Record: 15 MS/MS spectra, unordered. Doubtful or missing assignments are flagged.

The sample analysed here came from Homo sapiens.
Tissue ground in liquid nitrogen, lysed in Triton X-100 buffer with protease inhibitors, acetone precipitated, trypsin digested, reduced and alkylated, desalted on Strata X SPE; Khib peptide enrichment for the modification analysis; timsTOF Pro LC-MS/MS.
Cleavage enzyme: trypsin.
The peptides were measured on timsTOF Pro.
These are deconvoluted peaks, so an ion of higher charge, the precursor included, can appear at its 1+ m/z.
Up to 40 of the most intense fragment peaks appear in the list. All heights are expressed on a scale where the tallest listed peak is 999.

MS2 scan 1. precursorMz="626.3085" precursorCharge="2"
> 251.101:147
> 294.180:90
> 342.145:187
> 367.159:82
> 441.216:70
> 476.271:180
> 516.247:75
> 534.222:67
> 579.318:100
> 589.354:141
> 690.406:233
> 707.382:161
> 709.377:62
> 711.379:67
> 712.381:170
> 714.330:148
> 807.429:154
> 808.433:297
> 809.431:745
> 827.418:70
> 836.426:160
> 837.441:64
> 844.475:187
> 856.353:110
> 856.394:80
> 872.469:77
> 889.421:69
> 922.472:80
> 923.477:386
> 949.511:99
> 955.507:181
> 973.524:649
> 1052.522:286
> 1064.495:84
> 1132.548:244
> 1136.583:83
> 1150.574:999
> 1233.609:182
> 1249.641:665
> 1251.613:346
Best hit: DYET[-18.0106]ATLSEIK
ID confidence: probable, 85%
Next best: none in contention
Modifications: dehydration on T4 | Monoisotopic mass: 1250.6030 Da | Error: -0.5 ppm | Neutral mass: 1250.602 Da
Fragment matches:
> 251.101:147 <a2>
> 294.180:90 <unknown>
> 342.145:187 <unknown>
> 367.159:82 <unknown>
> 441.216:70 <unknown>
> 476.271:180 <y4>
> 516.247:75 <unknown>
> 534.222:67 <unknown>
> 579.318:100 <unknown>
> 589.354:141 <y5>
> 690.406:233 <y6>
> 707.382:161 <unknown>
> 709.377:62 <unknown>
> 711.379:67 <unknown>
> 712.381:170 <unknown>
> 714.330:148 <unknown>
> 807.429:154 <unknown>
> 808.433:297 <unknown>
> 809.431:745 <unknown>
> 827.418:70 <unknown>
> 836.426:160 <unknown>
> 837.441:64 <unknown>
> 844.475:187 <y8>
> 856.353:110 <unknown>
> 856.394:80 <unknown>
> 872.469:77 <unknown>
> 889.421:69 <unknown>
> 922.472:80 <unknown>
> 923.477:386 <unknown>
> 949.511:99 <unknown>
> 955.507:181 <y9-H2O>
> 973.524:649 <y9>
> 1052.522:286 <unknown>
> 1064.495:84 <unknown>
> 1132.548:244 <unknown>
> 1136.583:83 <y10>
> 1150.574:999 <unknown>
> 1233.609:182 <unknown>
> 1249.641:665 <unknown>
> 1251.613:346 <parent>

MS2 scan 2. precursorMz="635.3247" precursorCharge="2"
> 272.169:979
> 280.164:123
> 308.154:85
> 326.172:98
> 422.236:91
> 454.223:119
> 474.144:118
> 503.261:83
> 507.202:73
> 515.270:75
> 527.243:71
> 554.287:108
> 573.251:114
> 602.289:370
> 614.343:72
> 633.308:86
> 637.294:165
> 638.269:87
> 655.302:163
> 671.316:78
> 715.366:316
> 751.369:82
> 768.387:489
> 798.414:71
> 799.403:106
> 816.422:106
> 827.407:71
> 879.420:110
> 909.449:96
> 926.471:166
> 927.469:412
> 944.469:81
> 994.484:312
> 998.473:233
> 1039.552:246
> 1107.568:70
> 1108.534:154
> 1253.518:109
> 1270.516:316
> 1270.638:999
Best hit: TELQT[-18.0106]ITNDPR
ID confidence: uncertain, 40%
Next best: T[-18.0106]ELQTITNDPR (outside chance, 25%); TE[-18.0106]LQTITNDPR (outside chance, 15%)
These differ only in where the modification sits.
Neutral mass: 1268.635 Da
Fragment matches, taking the likeliest candidate:
> 272.169:979 <y2>
> 280.164:123 <unknown>
> 308.154:85 <unknown>
> 326.172:98 <b3-H2O>
> 422.236:91 <unknown>
> 454.223:119 <b4-H2O>
> 474.144:118 <unknown>
> 503.261:83 <unknown>
> 507.202:73 <unknown>
> 515.270:75 <unknown>
> 527.243:71 <unknown>
> 554.287:108 <unknown>
> 573.251:114 <unknown>
> 602.289:370 <y5>
> 614.343:72 <unknown>
> 633.308:86 <unknown>
> 637.294:165 <unknown>
> 638.269:87 <unknown>
> 655.302:163 <unknown>
> 671.316:78 <unknown>
> 715.366:316 <y6>
> 751.369:82 <unknown>
> 768.387:489 <unknown>
> 798.414:71 <y7>
> 799.403:106 <unknown>
> 816.422:106 <unknown>
> 827.407:71 <unknown>
> 879.420:110 <unknown>
> 909.449:96 <y8-NH3>
> 926.471:166 <y8>
> 927.469:412 <unknown>
> 944.469:81 <unknown>
> 994.484:312 <unknown>
> 998.473:233 <b9>
> 1039.552:246 <y9>
> 1107.568:70 <unknown>
> 1108.534:154 <unknown>
> 1253.518:109 <unknown>
> 1270.516:316 <unknown>
> 1270.638:999 <unknown>

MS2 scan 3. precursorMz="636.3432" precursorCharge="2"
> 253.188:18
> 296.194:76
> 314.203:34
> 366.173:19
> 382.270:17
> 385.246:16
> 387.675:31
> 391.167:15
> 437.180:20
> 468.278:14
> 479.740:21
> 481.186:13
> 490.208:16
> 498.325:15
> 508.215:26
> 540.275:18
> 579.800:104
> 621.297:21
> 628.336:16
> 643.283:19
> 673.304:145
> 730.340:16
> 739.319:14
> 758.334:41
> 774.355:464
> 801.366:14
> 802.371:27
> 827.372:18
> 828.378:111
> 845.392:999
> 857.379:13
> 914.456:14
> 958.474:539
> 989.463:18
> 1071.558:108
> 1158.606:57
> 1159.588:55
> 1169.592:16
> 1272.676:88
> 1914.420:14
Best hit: LSIIATDHT[-18.0106]YR
ID confidence: favoured, 70%
Next best: LSIIATD[-18.0106]HTYR (outside chance, 15%)
These differ only in where the modification sits.
Neutral mass: 1270.672 Da
Fragment matches, taking the likeliest candidate:
> 253.188:18 <unknown>
> 296.194:76 <b3-H2O>
> 314.203:34 <b3>
> 366.173:19 <unknown>
> 382.270:17 <unknown>
> 385.246:16 <int(SIIA)>
> 387.675:31 <y6 2+>
> 391.167:15 <unknown>
> 437.180:20 <int(TDHT[-18.0106])>
> 468.278:14 <unknown>
> 479.740:21 <y8 2+>
> 481.186:13 <unknown>
> 490.208:16 <unknown>
> 498.325:15 <b5>
> 508.215:26 <unknown>
> 540.275:18 <y4-H2O>
> 579.800:104 <y10 2+>
> 621.297:21 <unknown>
> 628.336:16 <unknown>
> 643.283:19 <unknown>
> 673.304:145 <y5>
> 730.340:16 <unknown>
> 739.319:14 <unknown>
> 758.334:41 <unknown>
> 774.355:464 <y6>
> 801.366:14 <unknown>
> 802.371:27 <unknown>
> 827.372:18 <y7-H2O>
> 828.378:111 <y7-NH3>
> 845.392:999 <y7>
> 857.379:13 <unknown>
> 914.456:14 <unknown>
> 958.474:539 <y8>
> 989.463:18 <unknown>
> 1071.558:108 <y9>
> 1158.606:57 <y10>
> 1159.588:55 <unknown>
> 1169.592:16 <unknown>
> 1272.676:88 <unknown>
> 1914.420:14 <unknown>

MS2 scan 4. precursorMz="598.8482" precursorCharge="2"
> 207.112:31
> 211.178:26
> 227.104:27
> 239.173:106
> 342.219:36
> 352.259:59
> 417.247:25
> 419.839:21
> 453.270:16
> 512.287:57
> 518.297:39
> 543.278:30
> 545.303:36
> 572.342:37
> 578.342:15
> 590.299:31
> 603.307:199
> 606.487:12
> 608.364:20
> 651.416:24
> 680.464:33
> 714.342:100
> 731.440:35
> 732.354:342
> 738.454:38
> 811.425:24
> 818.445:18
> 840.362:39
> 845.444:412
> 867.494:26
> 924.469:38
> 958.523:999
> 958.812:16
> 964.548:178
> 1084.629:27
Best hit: [+26.0157]-LVILEGELER
ID confidence: probable, 85%
Next best: none in contention
Modifications: an acetaldehyde adduct on the N-terminus | Monoisotopic mass: 1195.6812 Da | Error: +0.5 ppm | Neutral mass: 1195.682 Da
Fragment matches:
> 207.112:31 <unknown>
> 211.178:26 <a2>
> 227.104:27 <unknown>
> 239.173:106 <b2>
> 342.219:36 <unknown>
> 352.259:59 <b3>
> 417.247:25 <y3>
> 419.839:21 <unknown>
> 453.270:16 <unknown>
> 512.287:57 <unknown>
> 518.297:39 <unknown>
> 543.278:30 <unknown>
> 545.303:36 <unknown>
> 572.342:37 <unknown>
> 578.342:15 <unknown>
> 590.299:31 <unknown>
> 603.307:199 <y5>
> 606.487:12 <unknown>
> 608.364:20 <unknown>
> 651.416:24 <b6>
> 680.464:33 <unknown>
> 714.342:100 <y6-H2O>
> 731.440:35 <unknown>
> 732.354:342 <y6>
> 738.454:38 <unknown>
> 811.425:24 <unknown>
> 818.445:18 <unknown>
> 840.362:39 <unknown>
> 845.444:412 <y7>
> 867.494:26 <unknown>
> 924.469:38 <unknown>
> 958.523:999 <y8>
> 958.812:16 <unknown>
> 964.548:178 <unknown>
> 1084.629:27 <unknown>

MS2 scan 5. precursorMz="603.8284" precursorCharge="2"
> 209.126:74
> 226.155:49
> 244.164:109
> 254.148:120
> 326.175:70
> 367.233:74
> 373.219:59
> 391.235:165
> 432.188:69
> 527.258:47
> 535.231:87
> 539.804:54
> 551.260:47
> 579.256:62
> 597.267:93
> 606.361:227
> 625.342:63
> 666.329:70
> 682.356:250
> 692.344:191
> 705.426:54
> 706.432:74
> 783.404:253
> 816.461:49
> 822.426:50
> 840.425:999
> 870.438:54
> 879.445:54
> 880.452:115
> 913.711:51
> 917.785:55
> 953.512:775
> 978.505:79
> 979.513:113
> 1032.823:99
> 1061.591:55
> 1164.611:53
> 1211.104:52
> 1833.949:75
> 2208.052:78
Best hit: [+26.0157]-QVIGTGSFFPK
ID confidence: probable, 85%
Next best: none in contention
Modifications: an acetaldehyde adduct on the N-terminus | Monoisotopic mass: 1205.6445 Da | Error: -1.8 ppm | Neutral mass: 1205.642 Da
Fragment matches:
> 209.126:74 <unknown>
> 226.155:49 <a2>
> 244.164:109 <y2>
> 254.148:120 <b2>
> 326.175:70 <unknown>
> 367.233:74 <b3>
> 373.219:59 <unknown>
> 391.235:165 <y3>
> 432.188:69 <unknown>
> 527.258:47 <unknown>
> 535.231:87 <unknown>
> 539.804:54 <unknown>
> 551.260:47 <unknown>
> 579.256:62 <unknown>
> 597.267:93 <unknown>
> 606.361:227 <unknown>
> 625.342:63 <y5>
> 666.329:70 <unknown>
> 682.356:250 <y6>
> 692.344:191 <unknown>
> 705.426:54 <unknown>
> 706.432:74 <unknown>
> 783.404:253 <y7>
> 816.461:49 <unknown>
> 822.426:50 <y8-H2O>
> 840.425:999 <y8>
> 870.438:54 <unknown>
> 879.445:54 <unknown>
> 880.452:115 <unknown>
> 913.711:51 <unknown>
> 917.785:55 <unknown>
> 953.512:775 <y9>
> 978.505:79 <unknown>
> 979.513:113 <unknown>
> 1032.823:99 <unknown>
> 1061.591:55 <unknown>
> 1164.611:53 <unknown>
> 1211.104:52 <unknown>
> 1833.949:75 <unknown>
> 2208.052:78 <unknown>

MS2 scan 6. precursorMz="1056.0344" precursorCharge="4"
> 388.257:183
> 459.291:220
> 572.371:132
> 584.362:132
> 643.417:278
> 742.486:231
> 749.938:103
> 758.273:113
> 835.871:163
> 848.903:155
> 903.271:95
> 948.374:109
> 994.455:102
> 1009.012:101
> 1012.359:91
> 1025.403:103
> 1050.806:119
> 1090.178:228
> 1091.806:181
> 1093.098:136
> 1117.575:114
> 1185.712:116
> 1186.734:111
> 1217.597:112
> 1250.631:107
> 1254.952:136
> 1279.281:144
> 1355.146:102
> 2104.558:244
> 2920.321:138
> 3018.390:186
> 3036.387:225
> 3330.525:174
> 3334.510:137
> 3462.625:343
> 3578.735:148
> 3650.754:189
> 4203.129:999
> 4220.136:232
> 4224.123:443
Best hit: AIQAYGMKPHDIFEANDLFENGNMTQVQTTLVALAGLAK selected as M+1
ID confidence: outside chance, 30%
Next best: AIQAYGMKPHDIFEANDLFEN[+0.9840]GNMTQVQTTLVALAGLAK (outside chance, 20%)
Neutral mass: 4220.108 Da (M+1 peak)
Fragment matches, taking the likeliest candidate:
> 388.257:183 <y4>
> 459.291:220 <y5>
> 572.371:132 <y6>
> 584.362:132 <y12-H2O 2+>
> 643.417:278 <y7>
> 742.486:231 <y8>
> 749.938:103 <unknown>
> 758.273:113 <unknown>
> 835.871:163 <unknown>
> 848.903:155 <unknown>
> 903.271:95 <unknown>
> 948.374:109 <unknown>
> 994.455:102 <unknown>
> 1009.012:101 <unknown>
> 1012.359:91 <unknown>
> 1025.403:103 <unknown>
> 1050.806:119 <unknown>
> 1090.178:228 <unknown>
> 1091.806:181 <unknown>
> 1093.098:136 <unknown>
> 1117.575:114 <unknown>
> 1185.712:116 <y12>
> 1186.734:111 <unknown>
> 1217.597:112 <unknown>
> 1250.631:107 <unknown>
> 1254.952:136 <unknown>
> 1279.281:144 <unknown>
> 1355.146:102 <unknown>
> 2104.558:244 <unknown>
> 2920.321:138 <unknown>
> 3018.390:186 <b27-NH3>
> 3036.387:225 <unknown>
> 3330.525:174 <unknown>
> 3334.510:137 <unknown>
> 3462.625:343 <unknown>
> 3578.735:148 <unknown>
> 3650.754:189 <unknown>
> 4203.129:999 <unknown>
> 4220.136:232 <parent>
> 4224.123:443 <unknown>

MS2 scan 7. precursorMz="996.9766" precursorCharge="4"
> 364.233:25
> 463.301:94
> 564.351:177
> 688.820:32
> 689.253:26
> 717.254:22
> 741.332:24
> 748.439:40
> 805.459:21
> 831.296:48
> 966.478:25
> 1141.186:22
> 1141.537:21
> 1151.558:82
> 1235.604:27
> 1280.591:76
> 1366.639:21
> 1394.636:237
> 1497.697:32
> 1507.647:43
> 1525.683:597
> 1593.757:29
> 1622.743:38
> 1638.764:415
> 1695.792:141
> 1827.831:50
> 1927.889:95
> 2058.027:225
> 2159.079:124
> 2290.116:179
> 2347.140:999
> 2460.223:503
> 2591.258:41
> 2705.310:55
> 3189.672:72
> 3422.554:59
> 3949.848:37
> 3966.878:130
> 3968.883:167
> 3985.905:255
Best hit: HLIVTPSGC[+57.0215]GEQ[+0.9840]NMIGMTPTVIAVHYLDETEQWEK
ID confidence: favoured, 80%
Next best: HLIVTPSGC[+57.0215]GEQN[+0.9840]MIGMTPTVIAVHYLDETEQWEK (outside chance, 10%)
These differ only in where the modification sits.
Neutral mass: 3983.877 Da
Fragment matches, taking the likeliest candidate:
> 364.233:25 <b3>
> 463.301:94 <b4>
> 564.351:177 <b5>
> 688.820:32 <b13-H2O 2+>
> 689.253:26 <unknown>
> 717.254:22 <unknown>
> 741.332:24 <unknown>
> 748.439:40 <b7>
> 805.459:21 <b8>
> 831.296:48 <unknown>
> 966.478:25 <unknown>
> 1141.186:22 <y30 3+>
> 1141.537:21 <unknown>
> 1151.558:82 <b11>
> 1235.604:27 <unknown>
> 1280.591:76 <b12>
> 1366.639:21 <a13>
> 1394.636:237 <b13>
> 1497.697:32 <a14>
> 1507.647:43 <unknown>
> 1525.683:597 <b14>
> 1593.757:29 <unknown>
> 1622.743:38 <unknown>
> 1638.764:415 <b15>
> 1695.792:141 <b16>
> 1827.831:50 <unknown>
> 1927.889:95 <b18>
> 2058.027:225 <y17>
> 2159.079:124 <y18>
> 2290.116:179 <y19>
> 2347.140:999 <y20>
> 2460.223:503 <y21>
> 2591.258:41 <y22>
> 2705.310:55 <y23>
> 3189.672:72 <unknown>
> 3422.554:59 <unknown>
> 3949.848:37 <unknown>
> 3966.878:130 <unknown>
> 3968.883:167 <unknown>
> 3985.905:255 <unknown>

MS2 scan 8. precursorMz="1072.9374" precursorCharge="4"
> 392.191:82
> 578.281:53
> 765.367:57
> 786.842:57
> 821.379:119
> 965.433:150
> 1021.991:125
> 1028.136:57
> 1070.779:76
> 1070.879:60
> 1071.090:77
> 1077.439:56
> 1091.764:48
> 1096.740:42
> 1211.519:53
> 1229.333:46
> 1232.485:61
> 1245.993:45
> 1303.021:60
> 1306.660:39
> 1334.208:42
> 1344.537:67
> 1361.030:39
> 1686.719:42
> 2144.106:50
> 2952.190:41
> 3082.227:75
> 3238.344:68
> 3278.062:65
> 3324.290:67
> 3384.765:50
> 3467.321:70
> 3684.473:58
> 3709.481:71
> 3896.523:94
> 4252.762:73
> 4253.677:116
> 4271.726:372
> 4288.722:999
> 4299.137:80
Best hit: FFTSHN[+0.9840]GMQFSTWDNDNDKFEGNC[+57.0215]AEQDGSGWWMNK
ID confidence: outside chance, 25%
Next best: FFTSHNGMQFSTWDNDNDKFEGNC[+57.0215]AEQDGSGWWMNK selected as M+1 (outside chance, 20%)
Neutral mass: 4287.720 Da
Fragment matches, taking the likeliest candidate:
> 392.191:82 <y3>
> 578.281:53 <y4>
> 765.367:57 <unknown>
> 786.842:57 <b13 2+>
> 821.379:119 <y6>
> 965.433:150 <y8>
> 1021.991:125 <unknown>
> 1028.136:57 <unknown>
> 1070.779:76 <unknown>
> 1070.879:60 <unknown>
> 1071.090:77 <unknown>
> 1077.439:56 <unknown>
> 1091.764:48 <unknown>
> 1096.740:42 <unknown>
> 1211.519:53 <unknown>
> 1229.333:46 <unknown>
> 1232.485:61 <unknown>
> 1245.993:45 <unknown>
> 1303.021:60 <unknown>
> 1306.660:39 <unknown>
> 1334.208:42 <unknown>
> 1344.537:67 <unknown>
> 1361.030:39 <b23 2+>
> 1686.719:42 <unknown>
> 2144.106:50 <unknown>
> 2952.190:41 <b25>
> 3082.227:75 <unknown>
> 3238.344:68 <y27>
> 3278.062:65 <unknown>
> 3324.290:67 <b28>
> 3384.765:50 <unknown>
> 3467.321:70 <unknown>
> 3684.473:58 <unknown>
> 3709.481:71 <unknown>
> 3896.523:94 <unknown>
> 4252.762:73 <unknown>
> 4253.677:116 <unknown>
> 4271.726:372 <unknown>
> 4288.722:999 <parent>
> 4299.137:80 <unknown>

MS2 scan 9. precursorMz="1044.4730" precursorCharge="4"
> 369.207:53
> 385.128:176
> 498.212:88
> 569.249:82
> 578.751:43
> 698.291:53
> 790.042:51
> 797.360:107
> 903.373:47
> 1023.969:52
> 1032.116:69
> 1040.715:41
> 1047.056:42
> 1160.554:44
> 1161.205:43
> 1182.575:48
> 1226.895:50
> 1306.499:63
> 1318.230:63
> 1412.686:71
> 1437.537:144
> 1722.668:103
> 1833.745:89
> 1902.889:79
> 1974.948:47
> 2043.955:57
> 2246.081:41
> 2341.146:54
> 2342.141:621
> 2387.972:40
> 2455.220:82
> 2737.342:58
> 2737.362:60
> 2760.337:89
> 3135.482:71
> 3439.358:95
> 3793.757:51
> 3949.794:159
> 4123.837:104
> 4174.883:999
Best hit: SHC[+57.0215]IAEVENDEMPADLPSLAADFVESKDVC[+57.0215]KNYAEAK + a sodium ion in place of a proton (+21.982 Da) (site open)
ID confidence: uncertain, 40%
Next best: none in contention
Neutral mass: 4173.863 Da
Fragment matches:
> 369.207:53 <unknown>
> 385.128:176 <b3>
> 498.212:88 <b4>
> 569.249:82 <b5>
> 578.751:43 <unknown>
> 698.291:53 <b6>
> 790.042:51 <unknown>
> 797.360:107 <b7>
> 903.373:47 <unknown>
> 1023.969:52 <unknown>
> 1032.116:69 <unknown>
> 1040.715:41 <unknown>
> 1047.056:42 <unknown>
> 1160.554:44 <unknown>
> 1161.205:43 <unknown>
> 1182.575:48 <unknown>
> 1226.895:50 <unknown>
> 1306.499:63 <unknown>
> 1318.230:63 <unknown>
> 1412.686:71 <y12>
> 1437.537:144 <unknown>
> 1722.668:103 <unknown>
> 1833.745:89 <b16>
> 1902.889:79 <y16>
> 1974.948:47 <unknown>
> 2043.955:57 <unknown>
> 2246.081:41 <unknown>
> 2341.146:54 <unknown>
> 2342.141:621 <y21>
> 2387.972:40 <unknown>
> 2455.220:82 <y22>
> 2737.342:58 <unknown>
> 2737.362:60 <unknown>
> 2760.337:89 <y25>
> 3135.482:71 <unknown>
> 3439.358:95 <unknown>
> 3793.757:51 <unknown>
> 3949.794:159 <unknown>
> 4123.837:104 <unknown>
> 4174.883:999 <parent>

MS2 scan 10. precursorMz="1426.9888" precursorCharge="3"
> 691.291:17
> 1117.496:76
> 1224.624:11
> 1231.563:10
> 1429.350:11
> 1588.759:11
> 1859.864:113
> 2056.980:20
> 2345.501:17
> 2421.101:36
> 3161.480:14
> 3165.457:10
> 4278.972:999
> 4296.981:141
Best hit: no peptide assigned
Neutral mass: 4277.945 Da

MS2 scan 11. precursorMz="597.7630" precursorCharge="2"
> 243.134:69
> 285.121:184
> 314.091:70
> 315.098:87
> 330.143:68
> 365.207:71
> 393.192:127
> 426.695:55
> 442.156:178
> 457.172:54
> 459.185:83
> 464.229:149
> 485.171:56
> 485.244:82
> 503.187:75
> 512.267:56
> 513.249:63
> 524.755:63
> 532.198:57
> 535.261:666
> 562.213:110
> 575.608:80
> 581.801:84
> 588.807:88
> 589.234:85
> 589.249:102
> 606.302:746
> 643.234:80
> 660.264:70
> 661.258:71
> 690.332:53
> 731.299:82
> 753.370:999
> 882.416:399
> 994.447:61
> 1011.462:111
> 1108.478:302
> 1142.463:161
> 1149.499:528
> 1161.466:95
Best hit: NS[-18.0106]EEFAAAMSR
ID confidence: favoured, 80%
Next best: NSE[-18.0106]EFAAAMSR (outside chance, 5%)
These differ only in where the modification sits.
Neutral mass: 1193.511 Da
Fragment matches, taking the likeliest candidate:
> 243.134:69 <unknown>
> 285.121:184 <a3>
> 314.091:70 <unknown>
> 315.098:87 <unknown>
> 330.143:68 <unknown>
> 365.207:71 <unknown>
> 393.192:127 <y3>
> 426.695:55 <unknown>
> 442.156:178 <b4>
> 457.172:54 <unknown>
> 459.185:83 <unknown>
> 464.229:149 <y4>
> 485.171:56 <unknown>
> 485.244:82 <unknown>
> 503.187:75 <unknown>
> 512.267:56 <unknown>
> 513.249:63 <unknown>
> 524.755:63 <unknown>
> 532.198:57 <unknown>
> 535.261:666 <y5>
> 562.213:110 <unknown>
> 575.608:80 <unknown>
> 581.801:84 <unknown>
> 588.807:88 <unknown>
> 589.234:85 <unknown>
> 589.249:102 <parent-NH3 2+>
> 606.302:746 <y6>
> 643.234:80 <b6-NH3>
> 660.264:70 <b6>
> 661.258:71 <unknown>
> 690.332:53 <unknown>
> 731.299:82 <b7>
> 753.370:999 <y7>
> 882.416:399 <y8>
> 994.447:61 <unknown>
> 1011.462:111 <y9>
> 1108.478:302 <unknown>
> 1142.463:161 <unknown>
> 1149.499:528 <unknown>
> 1161.466:95 <unknown>

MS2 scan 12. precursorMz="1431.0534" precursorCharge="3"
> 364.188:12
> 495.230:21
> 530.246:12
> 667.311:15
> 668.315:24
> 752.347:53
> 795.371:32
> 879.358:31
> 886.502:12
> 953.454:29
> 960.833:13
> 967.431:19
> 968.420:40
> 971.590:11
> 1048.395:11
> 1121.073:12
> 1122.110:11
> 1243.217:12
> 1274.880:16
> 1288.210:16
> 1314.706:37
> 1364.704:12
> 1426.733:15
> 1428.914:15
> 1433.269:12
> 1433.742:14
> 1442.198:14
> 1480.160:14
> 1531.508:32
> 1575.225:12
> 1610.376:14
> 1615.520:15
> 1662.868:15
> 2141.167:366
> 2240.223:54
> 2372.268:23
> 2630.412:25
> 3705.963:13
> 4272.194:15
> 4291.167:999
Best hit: VTYMTAQGDPEEEVIGTVMVPGSQNN[+0.9840]LLLKPLLPDTEYK
ID confidence: uncertain, 40%
Next best: VTYMTAQGDPEEEVIGTVMVPGSQN[+0.9840]NLLLKPLLPDTEYK (uncertain, 40%)
These differ only in where the modification sits.
Neutral mass: 4290.138 Da
Fragment matches, taking the likeliest candidate:
> 364.188:12 <b3>
> 495.230:21 <b4>
> 530.246:12 <unknown>
> 667.311:15 <b6>
> 668.315:24 <unknown>
> 752.347:53 <y6>
> 795.371:32 <b7>
> 879.358:31 <unknown>
> 886.502:12 <y15 2+>
> 953.454:29 <unknown>
> 960.833:13 <unknown>
> 967.431:19 <b9>
> 968.420:40 <unknown>
> 971.590:11 <unknown>
> 1048.395:11 <unknown>
> 1121.073:12 <unknown>
> 1122.110:11 <unknown>
> 1243.217:12 <unknown>
> 1274.880:16 <unknown>
> 1288.210:16 <unknown>
> 1314.706:37 <y24 2+>
> 1364.704:12 <unknown>
> 1426.733:15 <unknown>
> 1428.914:15 <unknown>
> 1433.269:12 <unknown>
> 1433.742:14 <unknown>
> 1442.198:14 <unknown>
> 1480.160:14 <unknown>
> 1531.508:32 <unknown>
> 1575.225:12 <unknown>
> 1610.376:14 <unknown>
> 1615.520:15 <unknown>
> 1662.868:15 <y30 2+>
> 2141.167:366 <y19>
> 2240.223:54 <y20>
> 2372.268:23 <unknown>
> 2630.412:25 <unknown>
> 3705.963:13 <unknown>
> 4272.194:15 <unknown>
> 4291.167:999 <parent>

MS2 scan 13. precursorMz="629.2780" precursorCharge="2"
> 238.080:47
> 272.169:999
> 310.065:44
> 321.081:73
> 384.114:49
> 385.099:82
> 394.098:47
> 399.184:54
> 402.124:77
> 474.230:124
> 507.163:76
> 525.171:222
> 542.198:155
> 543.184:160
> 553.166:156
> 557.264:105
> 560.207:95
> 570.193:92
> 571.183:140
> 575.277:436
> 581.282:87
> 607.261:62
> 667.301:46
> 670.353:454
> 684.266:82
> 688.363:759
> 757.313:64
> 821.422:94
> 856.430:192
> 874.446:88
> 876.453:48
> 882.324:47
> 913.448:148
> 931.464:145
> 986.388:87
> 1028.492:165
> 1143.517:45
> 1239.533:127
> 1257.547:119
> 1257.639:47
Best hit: DND[-18.0106]GWLTSDPR
ID confidence: favoured, 70%
Next best: D[-18.0106]NDGWLTSDPR (outside chance, 15%)
These differ only in where the modification sits.
Neutral mass: 1256.541 Da
Fragment matches, taking the likeliest candidate:
> 238.080:47 <unknown>
> 272.169:999 <y2>
> 310.065:44 <b3-NH3>
> 321.081:73 <unknown>
> 384.114:49 <b4>
> 385.099:82 <unknown>
> 394.098:47 <unknown>
> 399.184:54 <unknown>
> 402.124:77 <unknown>
> 474.230:124 <y4>
> 507.163:76 <unknown>
> 525.171:222 <unknown>
> 542.198:155 <a5>
> 543.184:160 <unknown>
> 553.166:156 <b5-NH3>
> 557.264:105 <y5-H2O>
> 560.207:95 <unknown>
> 570.193:92 <b5>
> 571.183:140 <unknown>
> 575.277:436 <y5>
> 581.282:87 <unknown>
> 607.261:62 <unknown>
> 667.301:46 <unknown>
> 670.353:454 <y6-H2O>
> 684.266:82 <unknown>
> 688.363:759 <y6>
> 757.313:64 <unknown>
> 821.422:94 <unknown>
> 856.430:192 <y7-H2O>
> 874.446:88 <y7>
> 876.453:48 <unknown>
> 882.324:47 <unknown>
> 913.448:148 <y8-H2O>
> 931.464:145 <y8>
> 986.388:87 <b9>
> 1028.492:165 <y9>
> 1143.517:45 <unknown>
> 1239.533:127 <unknown>
> 1257.547:119 <parent>
> 1257.639:47 <unknown>

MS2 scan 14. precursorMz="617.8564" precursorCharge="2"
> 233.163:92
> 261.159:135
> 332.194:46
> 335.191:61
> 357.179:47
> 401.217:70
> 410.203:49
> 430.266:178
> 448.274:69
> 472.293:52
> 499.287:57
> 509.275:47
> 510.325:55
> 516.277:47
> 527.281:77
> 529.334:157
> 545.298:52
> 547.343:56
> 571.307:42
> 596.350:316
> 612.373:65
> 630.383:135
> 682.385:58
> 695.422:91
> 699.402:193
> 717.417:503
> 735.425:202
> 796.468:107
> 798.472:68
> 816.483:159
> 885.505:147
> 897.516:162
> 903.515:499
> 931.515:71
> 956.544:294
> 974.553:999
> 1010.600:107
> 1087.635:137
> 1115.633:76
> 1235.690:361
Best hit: no peptide assigned
Neutral mass: 1233.698 Da

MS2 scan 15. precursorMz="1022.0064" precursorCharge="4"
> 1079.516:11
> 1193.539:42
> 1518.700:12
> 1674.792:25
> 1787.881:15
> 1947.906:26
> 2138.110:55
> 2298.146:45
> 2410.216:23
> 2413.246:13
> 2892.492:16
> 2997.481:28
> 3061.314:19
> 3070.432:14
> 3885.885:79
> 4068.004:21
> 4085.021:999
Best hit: KAPDAGGC[+57.0215]LHADPDLGVLC[+57.0215]PTGC[+57.0215]QLQEALLQ[+0.9840]QERPIR
ID confidence: outside chance, 15%
Next best: KAPDAGGC[+57.0215]LHADPDLGVLC[+57.0215]PTGC[+57.0215]QLQEALLQQ[+0.9840]ERPIR (outside chance, 15%); KAPDAGGC[+57.0215]LHADPDLGVLC[+57.0215]PTGC[+57.0215]QLQ[+0.9840]EALLQQERPIR (outside chance, 15%); KAPDAGGC[+57.0215]LHADPDLGVLC[+57.0215]PTGC[+57.0215]Q[+0.9840]LQEALLQQERPIR (outside chance, 15%)
These differ only in where the modification sits.
Neutral mass: 4083.996 Da
Fragment matches, taking the likeliest candidate:
> 1079.516:11 <unknown>
> 1193.539:42 <b12>
> 1518.700:12 <b15>
> 1674.792:25 <b17>
> 1787.881:15 <b18>
> 1947.906:26 <b19>
> 2138.110:55 <y18>
> 2298.146:45 <y19>
> 2410.216:23 <unknown>
> 2413.246:13 <unknown>
> 2892.492:16 <y25>
> 2997.481:28 <unknown>
> 3061.314:19 <unknown>
> 3070.432:14 <unknown>
> 3885.885:79 <y35>
> 4068.004:21 <unknown>
> 4085.021:999 <parent>